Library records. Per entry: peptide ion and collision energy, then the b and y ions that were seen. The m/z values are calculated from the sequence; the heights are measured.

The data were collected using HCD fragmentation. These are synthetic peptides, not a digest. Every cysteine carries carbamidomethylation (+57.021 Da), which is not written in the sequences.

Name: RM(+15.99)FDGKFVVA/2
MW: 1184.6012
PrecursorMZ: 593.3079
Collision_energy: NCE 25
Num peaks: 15
189.123 11 y2
288.192 3 y3
304.144 2 b2
376.181 3 b6^2
435.260 2 y4
449.716 22 b7^2
451.212 2 b3
499.250 98 b8^2
548.784 100 b9^2
566.239 10 b4
620.377 5 y6
623.261 4 b5
751.356 17 b6
898.424 9 b7
997.492 13 b8

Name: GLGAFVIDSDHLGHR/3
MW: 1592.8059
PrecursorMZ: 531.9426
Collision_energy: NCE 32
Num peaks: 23
171.113 50 b2
175.119 21 y1
228.134 55 b3
299.171 13 b4
310.175 11 y5^2
312.178 7 y2
367.688 2 y6^2
369.199 33 y3
411.204 24 y7^2
446.240 5 b5
468.718 31 y8^2
482.283 22 y4
525.260 100 y9^2
574.794 71 y10^2
619.342 38 y5
648.328 68 y11^2
683.847 14 y12^2
712.357 97 y13^2
734.369 10 y6
821.401 36 y7
936.428 78 y8
1049.512 68 y9
1148.581 14 y10

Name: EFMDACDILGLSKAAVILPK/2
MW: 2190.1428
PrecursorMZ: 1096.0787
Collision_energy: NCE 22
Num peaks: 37
147.113 2 y1
244.166 100 y2
277.118 3 b2
357.250 38 y3
470.334 14 y4
523.186 3 b4
569.402 6 y5
594.223 6 b5
640.439 6 y6
711.476 7 y7
754.253 4 b6
799.471 6 y15^2
811.881 8 b15^2
834.990 32 y16^2
839.571 6 y8
861.415 22 b16^2
869.280 13 b7
892.503 10 y17^2
917.958 19 b17^2
926.603 18 y9
958.023 11 y18^2
974.500 14 b18^2
982.365 15 b8
1031.557 5 y19^2
1039.687 5 y10
1152.470 6 b10
1209.793 22 y12
1265.554 10 b11
1322.877 10 y13
1352.586 2 b12
1437.904 7 y14
1551.718 4 b14
1597.935 6 y15
1622.755 4 b15
1721.824 7 b16
1834.908 11 b17
1947.992 31 b18

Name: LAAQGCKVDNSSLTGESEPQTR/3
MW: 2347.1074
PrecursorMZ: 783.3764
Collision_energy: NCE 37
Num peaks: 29
175.119 15 y1
185.128 47 b2
251.143 4 y4^2
256.166 10 b3
276.167 5 y2
384.224 5 b4
404.225 3 y3
441.246 5 b5
501.278 100 y4
529.258 1 b10^2
572.774 2 b11^2
601.276 3 b6
616.290 2 b12^2
630.321 14 y5
717.353 51 y6
729.371 2 b7
828.440 8 b8
846.395 18 y7
903.417 69 y8
943.467 6 b9
1004.464 60 y9
1057.510 2 b10
1117.548 12 y10
1204.580 5 y11
1231.574 3 b12
1291.612 3 y12
1405.655 2 y13
1520.682 3 y14
1619.751 2 y15

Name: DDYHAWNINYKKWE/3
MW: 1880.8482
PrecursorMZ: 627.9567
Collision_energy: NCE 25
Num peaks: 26
148.060 60 y1
231.061 17 b2
295.668 3 y4^2
334.140 18 y2
377.200 13 y5^2
434.222 23 y6^2
451.675 29 b7^2
462.235 16 y3
490.764 22 y7^2
508.217 13 b8^2
531.183 34 b4
547.785 23 y8^2
565.239 4 b9^2
590.330 19 y4
602.221 33 b5
640.825 37 y9^2
676.343 100 y10^2
744.873 71 y11^2
753.393 35 y5
774.865 16 b12^2
867.436 48 y6
867.905 20 b13^2
902.343 70 b7
980.520 5 y7
1015.427 18 b8
1129.470 7 b9

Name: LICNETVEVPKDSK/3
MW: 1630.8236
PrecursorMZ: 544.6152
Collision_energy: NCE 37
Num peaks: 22
147.113 7 y1
227.175 8 b2
234.145 29 y2
287.663 4 y5^2
337.198 1 y6^2
349.172 19 y3
387.206 2 b3
451.253 1 y8^2
477.267 7 y4
501.249 1 b4
501.777 1 y9^2
566.298 1 y10^2
574.320 100 y5
630.292 2 b5
673.388 17 y6
703.335 1 y12^2
731.339 1 b6
802.430 18 y7
901.499 10 y8
1002.547 12 y9
1131.589 4 y10
1245.632 2 y11

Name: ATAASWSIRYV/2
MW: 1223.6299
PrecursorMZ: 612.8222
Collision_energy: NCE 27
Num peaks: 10
118.086 18 y1
173.092 35 b2
244.129 25 b3
315.166 19 b4
437.251 23 y3
637.367 81 y5
823.446 65 y6
910.478 100 y7
981.515 49 y8
1052.552 50 y9

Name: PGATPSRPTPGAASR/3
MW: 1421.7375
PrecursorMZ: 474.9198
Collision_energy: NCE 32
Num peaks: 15
155.081 15 b2
175.119 5 y1
226.119 10 b3
279.653 3 y6^2
327.166 4 b4
334.180 1 b7^2
456.754 1 y9^2
461.247 1 y5
500.270 1 y10^2
548.797 47 y11^2
558.299 4 y6
599.320 16 y12^2
634.839 31 y13^2
663.350 100 y14^2
756.400 5 y8

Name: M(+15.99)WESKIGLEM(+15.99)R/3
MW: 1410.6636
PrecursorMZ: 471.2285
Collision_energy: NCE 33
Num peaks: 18
175.119 22 y1
282.644 4 y4^2
322.154 18 y2
334.122 13 b2
367.697 2 y6^2
431.744 7 y7^2
451.197 26 y3
463.165 10 b3
475.260 15 y8^2
539.782 15 y9^2
545.766 2 b9^2
550.197 3 b4
564.281 14 y4
621.302 100 y5
632.821 11 y10^2
734.387 35 y6
862.482 2 y7
949.514 4 y8

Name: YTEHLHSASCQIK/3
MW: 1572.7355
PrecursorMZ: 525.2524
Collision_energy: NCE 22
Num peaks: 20
147.113 8 y1
265.118 26 b2
391.185 27 b6^2
397.197 9 y7^2
434.701 19 b7^2
465.727 6 y8^2
470.220 14 b8^2
513.736 3 b9^2
522.269 10 y9^2
531.220 5 b4
590.798 28 y10^2
635.318 16 y5
644.304 7 b5
655.320 100 y11^2
657.780 7 b11^2
705.843 78 y12^2
706.355 50 y6
714.322 7 b12^2
781.363 6 b6
793.387 18 y7

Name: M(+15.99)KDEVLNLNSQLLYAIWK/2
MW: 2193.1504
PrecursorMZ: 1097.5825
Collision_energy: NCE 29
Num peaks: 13
147.113 15 y1
276.138 30 b2
333.192 100 y2
391.165 19 b3
446.276 31 y3
517.313 47 y4
619.276 35 b5
680.377 34 y5
732.360 30 b6
793.461 24 y6
1235.678 32 y10
1462.805 29 y12
1575.889 33 y13

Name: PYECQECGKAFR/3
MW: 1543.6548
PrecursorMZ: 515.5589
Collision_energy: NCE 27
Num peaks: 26
175.119 5 y1
261.123 21 b2
261.163 1 y4^2
289.674 3 y5^2
322.187 4 y2
369.689 12 y6^2
390.166 9 b3
393.224 16 y3
434.211 3 y7^2
498.240 5 y8^2
521.319 4 y4
550.197 4 b4
576.726 1 b9^2
578.255 42 y9^2
578.341 13 y5
612.245 1 b10^2
642.777 96 y10^2
678.255 4 b5
685.779 1 b11^2
724.308 100 y11^2
738.372 13 y6
807.298 4 b6
867.414 6 y7
967.328 1 b7
995.473 4 y8
1155.503 2 y9

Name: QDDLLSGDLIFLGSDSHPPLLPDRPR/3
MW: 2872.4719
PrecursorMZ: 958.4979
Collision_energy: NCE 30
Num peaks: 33
175.119 2 y1
244.093 11 b2
272.172 6 y2
320.680 2 y5^2
359.120 31 b3
428.273 20 y3
472.204 18 b4
482.290 4 y8^2
530.817 20 y9^2
585.288 4 b5
599.346 3 y10^2
640.353 5 y5
642.862 24 y11^2
700.376 2 y12^2
743.892 2 y13^2
753.437 1 y6
772.402 10 y14^2
828.944 10 y15^2
844.368 1 b8
902.479 21 y16^2
957.452 1 b9
959.021 18 y17^2
963.573 2 y8
1015.563 27 y18^2
1060.626 10 y9
1073.076 8 y19^2
1101.587 35 y20^2
1145.103 100 y21^2
1201.645 43 y22^2
1258.187 9 y23^2
1284.717 7 y11
1315.700 13 y24^2
1373.214 5 y25^2

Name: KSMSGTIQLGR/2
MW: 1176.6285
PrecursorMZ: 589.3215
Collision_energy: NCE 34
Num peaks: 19
175.119 17 y1
216.134 14 b2
232.140 10 y2
345.224 10 y3
347.175 6 b3
434.207 3 b4
473.283 13 y4
481.758 1 y9^2
491.228 1 b5
586.367 13 y5
592.276 2 b6
687.415 11 y6
705.360 3 b7
744.436 37 y7
831.468 68 y8
833.419 2 b8
946.503 1 b9
962.509 58 y9
1049.541 100 y10